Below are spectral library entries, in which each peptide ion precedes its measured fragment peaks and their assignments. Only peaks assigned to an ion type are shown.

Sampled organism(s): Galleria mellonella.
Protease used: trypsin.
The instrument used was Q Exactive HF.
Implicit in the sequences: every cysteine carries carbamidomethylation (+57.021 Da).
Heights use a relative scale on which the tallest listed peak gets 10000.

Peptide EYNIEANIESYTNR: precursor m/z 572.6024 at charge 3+
265.119 1978 <a(2)> / 272.135 713 <y(2)-17> / 275.103 977 <b(2)-18> / 289.163 684 <y(2)> / 315.131 827 <internal EAN> /
357.178 612 <internal NIE> / 389.146 3027 <b(3)-18> / 390.206 3606 <y(3)> / 407.158 1849 <b(3)> / 428.218 977 <internal NIEA> /
502.231 1003 <b(4)-18> / 520.242 902 <b(4)> / 553.274 2113 <y(4)> / 640.306 10000 <y(5)> / 720.320 594 <b(6)> /
769.348 6938 <y(6)> / 882.429 1060 <y(7)>
Confidence: 99%